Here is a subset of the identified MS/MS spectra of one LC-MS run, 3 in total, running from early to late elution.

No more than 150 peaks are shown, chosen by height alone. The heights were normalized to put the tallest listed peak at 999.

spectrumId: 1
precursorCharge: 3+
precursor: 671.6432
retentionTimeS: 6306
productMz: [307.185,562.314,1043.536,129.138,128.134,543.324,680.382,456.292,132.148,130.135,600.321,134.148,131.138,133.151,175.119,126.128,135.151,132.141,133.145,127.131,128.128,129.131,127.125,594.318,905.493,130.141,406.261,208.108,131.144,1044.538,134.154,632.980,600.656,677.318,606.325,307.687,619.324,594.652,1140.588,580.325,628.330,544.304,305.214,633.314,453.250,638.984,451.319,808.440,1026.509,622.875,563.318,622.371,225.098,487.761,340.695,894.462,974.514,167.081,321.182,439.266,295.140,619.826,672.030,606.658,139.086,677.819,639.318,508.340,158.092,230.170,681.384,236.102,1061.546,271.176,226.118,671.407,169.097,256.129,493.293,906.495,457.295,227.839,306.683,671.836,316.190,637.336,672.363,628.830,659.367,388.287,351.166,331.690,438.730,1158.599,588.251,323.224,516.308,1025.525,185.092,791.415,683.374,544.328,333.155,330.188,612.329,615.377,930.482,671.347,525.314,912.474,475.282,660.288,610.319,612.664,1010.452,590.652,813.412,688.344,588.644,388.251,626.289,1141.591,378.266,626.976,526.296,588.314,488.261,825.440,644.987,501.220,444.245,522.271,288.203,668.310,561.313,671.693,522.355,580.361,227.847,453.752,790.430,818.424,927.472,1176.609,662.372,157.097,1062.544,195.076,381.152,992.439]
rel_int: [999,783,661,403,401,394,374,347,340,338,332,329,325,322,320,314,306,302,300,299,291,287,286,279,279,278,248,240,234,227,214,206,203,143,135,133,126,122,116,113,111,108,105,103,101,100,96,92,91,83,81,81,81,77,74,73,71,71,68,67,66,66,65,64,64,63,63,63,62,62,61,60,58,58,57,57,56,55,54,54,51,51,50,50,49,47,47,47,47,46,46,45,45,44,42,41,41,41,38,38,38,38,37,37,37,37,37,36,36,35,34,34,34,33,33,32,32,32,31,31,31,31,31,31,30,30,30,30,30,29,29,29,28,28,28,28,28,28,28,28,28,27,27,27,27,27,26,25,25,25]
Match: (tmtpro)-TSS(ph)PPSS(ph)PQHSPALR
Probability: 98%
Peak assignments: 126.128 is reporter ion | 127.125 is reporter ion | 127.131 is reporter ion | 128.128 is reporter ion | 128.134 is reporter ion | 129.131 is reporter ion | 129.138 is reporter ion | 130.135 is reporter ion | 130.141 is reporter ion | 131.138 is reporter ion | 131.144 is reporter ion | 132.141 is reporter ion | 132.148 is reporter ion | 133.145 is reporter ion | 133.151 is reporter ion | 134.148 is reporter ion | 134.154 is reporter ion | 135.151 is reporter ion | 157.097 is int(PS-CO) | 158.092 is y_1-NH3 | 167.081 is int(PS-H2O) | 169.097 is int(PA) | 175.119 is y_1 | 185.092 is int(PS) | 225.098 is int(HS) | 226.118 is int(PQ) | 256.129 is int(SPA) | 271.176 is y_2-NH3 | 288.203 is y_2 | 305.214 is cleaved tag | 331.690 is y_6-H2O++ | 340.695 is y_6++ | 378.266 is a_1 | 406.261 is b_1 | 439.266 is y_4-NH3 | 444.245 is y_8-H2O++ | 453.250 is y_8++ | 453.752 is y_8++ M+1 | 456.292 is y_4 | 457.295 is y_4 M+1 | 475.282 is b_2-H2O | 487.761 is y_9-H3PO4++ | 488.261 is y_9-H3PO4++ M+1 | 493.293 is b_2 | 525.314 is y_5-H2O | 526.296 is y_5-NH3 | 543.324 is y_5 | 544.328 is y_5 M+1 | 562.314 is b_3-H3PO4 | 563.318 is b_3-H3PO4 M+1 | 628.330 is y_12-H3PO4++ | 628.830 is y_12-H3PO4++ M+1 | 638.984 is parent-H3PO4+++ | 639.318 is parent-H3PO4+++ M+1 | 659.367 is b_4-H3PO4 | 660.288 is b_3 | 662.372 is y_6-H2O | 668.310 is y_12-H2O++ | 677.318 is y_12++ | 677.819 is y_12++ M+1 | 680.382 is y_6 | 681.384 is y_6 M+1 | 790.430 is y_7-H2O | 791.415 is y_7-NH3 | 808.440 is y_7 | 905.493 is y_8 | 906.495 is y_8 M+1 | 974.514 is y_9-H3PO4 | 1010.452 is b_7-H3PO4 | 1061.546 is y_10-H3PO4 | 1062.544 is y_10-H3PO4 M+1 | 1158.599 is y_11-H3PO4

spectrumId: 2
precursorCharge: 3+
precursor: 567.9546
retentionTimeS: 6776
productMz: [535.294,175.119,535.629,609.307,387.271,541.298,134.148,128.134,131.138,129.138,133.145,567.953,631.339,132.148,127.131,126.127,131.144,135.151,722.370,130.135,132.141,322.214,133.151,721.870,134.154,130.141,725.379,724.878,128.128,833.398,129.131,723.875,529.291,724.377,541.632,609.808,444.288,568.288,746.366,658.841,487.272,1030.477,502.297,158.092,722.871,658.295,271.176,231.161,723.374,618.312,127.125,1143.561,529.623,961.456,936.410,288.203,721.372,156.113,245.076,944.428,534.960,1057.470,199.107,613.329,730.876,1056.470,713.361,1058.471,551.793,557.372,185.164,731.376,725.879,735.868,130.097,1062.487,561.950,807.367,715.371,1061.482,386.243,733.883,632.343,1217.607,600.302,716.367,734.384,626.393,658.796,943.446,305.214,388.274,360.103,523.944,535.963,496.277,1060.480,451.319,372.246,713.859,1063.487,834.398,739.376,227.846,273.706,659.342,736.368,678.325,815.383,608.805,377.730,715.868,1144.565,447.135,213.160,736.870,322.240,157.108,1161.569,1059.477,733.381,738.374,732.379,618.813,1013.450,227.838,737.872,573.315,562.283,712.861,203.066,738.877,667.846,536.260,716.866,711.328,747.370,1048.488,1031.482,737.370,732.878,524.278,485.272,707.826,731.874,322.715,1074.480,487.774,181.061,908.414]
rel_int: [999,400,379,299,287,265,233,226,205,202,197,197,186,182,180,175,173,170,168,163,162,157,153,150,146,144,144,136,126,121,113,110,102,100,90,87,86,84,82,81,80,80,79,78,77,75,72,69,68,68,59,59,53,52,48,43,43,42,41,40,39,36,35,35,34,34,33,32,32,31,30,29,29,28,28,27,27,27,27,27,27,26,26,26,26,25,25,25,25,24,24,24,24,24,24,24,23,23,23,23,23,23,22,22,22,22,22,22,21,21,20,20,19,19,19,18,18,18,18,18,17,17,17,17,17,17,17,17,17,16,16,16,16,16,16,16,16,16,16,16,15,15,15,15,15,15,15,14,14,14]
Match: (tmtpro)-RLS(ph)QSDEDVIR
Probability: 99%
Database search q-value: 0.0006
Peak assignments: 126.127 is reporter ion | 127.125 is reporter ion | 127.131 is reporter ion | 128.128 is reporter ion | 128.134 is reporter ion | 129.131 is reporter ion | 129.138 is reporter ion | 130.135 is reporter ion | 130.141 is reporter ion | 131.138 is reporter ion | 131.144 is reporter ion | 132.141 is reporter ion | 132.148 is reporter ion | 133.145 is reporter ion | 133.151 is reporter ion | 134.148 is reporter ion | 134.154 is reporter ion | 135.151 is reporter ion | 157.108 is y_1-H2O | 158.092 is y_1-NH3 | 175.119 is y_1 | 185.164 is int(VI-CO) | 203.066 is int(SD) | 213.160 is int(VI) | 231.161 is b_1++ | 245.076 is int(DE) | 271.176 is y_2-NH3 | 288.203 is y_2 | 305.214 is cleaved tag | 322.214 is b_3-H3PO4++ | 322.715 is b_3-H3PO4++ M+1 | 360.103 is int(DED) | 386.243 is b_4-H3PO4++ | 387.271 is y_3 | 388.274 is y_3 M+1 | 447.135 is int(SDED) | 485.272 is y_4-NH3 | 487.272 is b_6-H3PO4++ | 487.774 is b_6-H3PO4++ M+1 | 502.297 is y_4 | 535.294 is parent-H3PO4+++ | 535.629 is parent-H3PO4+++ M+1 | 535.963 is parent-H3PO4+++ M+2 | 536.260 is b_6++ | 551.793 is b_7-H3PO4++ | 557.372 is b_2-NH3 | 561.950 is parent-H2O+++ | 562.283 is parent-H2O+++ M+1 | 567.953 is parent+++ | 568.288 is parent+++ M+1 | 609.307 is b_8-H3PO4++ | 609.808 is b_8-H3PO4++ M+1 | 613.329 is y_5-H2O | 631.339 is y_5 | 632.343 is y_5 M+1 | 658.295 is b_8++ | 658.796 is b_8++ M+1 | 658.841 is b_9-H3PO4++ | 659.342 is b_9-H3PO4++ M+1 | 707.826 is b_9++ | 746.366 is y_6 | 747.370 is y_6 M+1 | 815.383 is y_7-H2O | 833.398 is y_7 | 834.398 is y_7 M+1 | 943.446 is y_8-H2O | 944.428 is y_8-NH3 | 961.456 is y_8 | 1030.477 is y_9-H3PO4 | 1031.482 is y_9-H3PO4 M+1 | 1143.561 is y_10-H3PO4 | 1144.565 is y_10-H3PO4 M+1 | 1217.607 is b_8-H3PO4

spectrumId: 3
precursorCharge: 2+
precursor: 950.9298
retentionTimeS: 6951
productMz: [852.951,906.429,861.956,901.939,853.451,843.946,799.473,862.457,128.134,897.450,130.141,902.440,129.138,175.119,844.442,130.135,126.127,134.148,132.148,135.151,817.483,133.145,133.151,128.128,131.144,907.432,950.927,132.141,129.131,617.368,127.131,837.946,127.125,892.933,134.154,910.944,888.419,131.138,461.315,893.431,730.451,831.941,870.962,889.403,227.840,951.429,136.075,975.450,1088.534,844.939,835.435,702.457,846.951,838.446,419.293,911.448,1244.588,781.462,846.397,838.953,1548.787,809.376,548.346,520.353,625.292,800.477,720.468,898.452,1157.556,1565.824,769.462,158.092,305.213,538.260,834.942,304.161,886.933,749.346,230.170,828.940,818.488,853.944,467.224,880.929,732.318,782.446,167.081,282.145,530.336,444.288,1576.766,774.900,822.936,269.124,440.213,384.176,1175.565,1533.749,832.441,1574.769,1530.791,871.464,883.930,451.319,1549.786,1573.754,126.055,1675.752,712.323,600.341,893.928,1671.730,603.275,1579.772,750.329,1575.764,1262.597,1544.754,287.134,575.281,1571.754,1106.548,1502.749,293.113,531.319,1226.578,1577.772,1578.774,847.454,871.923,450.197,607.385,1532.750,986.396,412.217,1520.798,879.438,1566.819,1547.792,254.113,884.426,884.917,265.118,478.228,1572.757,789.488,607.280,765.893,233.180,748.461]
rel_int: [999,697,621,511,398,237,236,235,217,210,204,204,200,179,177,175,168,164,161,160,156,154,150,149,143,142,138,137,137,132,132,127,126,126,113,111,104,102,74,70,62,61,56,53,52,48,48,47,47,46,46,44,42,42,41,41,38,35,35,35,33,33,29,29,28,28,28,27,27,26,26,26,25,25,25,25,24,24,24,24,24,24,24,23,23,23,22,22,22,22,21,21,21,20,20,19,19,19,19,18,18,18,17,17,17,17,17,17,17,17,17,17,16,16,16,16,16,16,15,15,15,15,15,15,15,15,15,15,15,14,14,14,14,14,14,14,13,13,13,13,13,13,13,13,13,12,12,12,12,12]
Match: (tmtpro)-RSS(ph)LS(ph)PPSSAYER
Probability: 90%
Next best: (tmtpro)-RS(ph)SLS(ph)PPSSAYER (10%)
These differ only in where the modification sits.
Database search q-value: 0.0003
Peak assignments (first sequence): 126.127 is reporter ion | 127.125 is reporter ion | 127.131 is reporter ion | 128.128 is reporter ion | 128.134 is reporter ion | 129.131 is reporter ion | 129.138 is reporter ion | 130.135 is reporter ion | 130.141 is reporter ion | 131.138 is reporter ion | 131.144 is reporter ion | 132.141 is reporter ion | 132.148 is reporter ion | 133.145 is reporter ion | 133.151 is reporter ion | 134.148 is reporter ion | 134.154 is reporter ion | 135.151 is reporter ion | 136.075 is immonium Y | 158.092 is y_1-NH3 | 175.119 is y_1 | 282.145 is int(PPS) | 287.134 is y_2-NH3 | 304.161 is y_2 | 305.213 is cleaved tag | 440.213 is int(PPSSA) | 450.197 is y_3-NH3 | 461.315 is b_1 | 467.224 is y_3 | 520.353 is a_2 | 530.336 is b_2-H2O | 531.319 is b_2-NH3 | 538.260 is y_4 | 548.346 is b_2 | 603.275 is int(PPSSAY) | 607.280 is y_5-H2O | 617.368 is b_3-H3PO4 | 625.292 is y_5 | 712.323 is y_6 | 730.451 is b_4-H3PO4 | 809.376 is y_7 | 888.419 is y_8-H2O | 889.403 is y_8-NH3 | 897.450 is b_5-H3PO4 | 898.452 is b_5-H3PO4 M+1 | 901.939 is parent-H3PO4++ | 902.440 is parent-H3PO4++ M+1 | 906.429 is y_8 | 907.432 is y_8 M+1 | 950.927 is parent++ | 951.429 is parent++ M+1 | 975.450 is y_9-H3PO4 | 1088.534 is y_10-H3PO4

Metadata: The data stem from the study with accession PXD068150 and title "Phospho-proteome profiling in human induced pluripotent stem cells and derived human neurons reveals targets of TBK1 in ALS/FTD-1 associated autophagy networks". Taxon: Homo sapiens. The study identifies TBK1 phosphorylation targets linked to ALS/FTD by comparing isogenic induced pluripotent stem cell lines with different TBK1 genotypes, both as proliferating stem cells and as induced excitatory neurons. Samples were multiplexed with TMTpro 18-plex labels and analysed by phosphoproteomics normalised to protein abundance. Sample details: method: TMTpro 18-plex, Orbitrap HCD MS2. The proteins were cleaved with trypsin. Frag. method: HCD.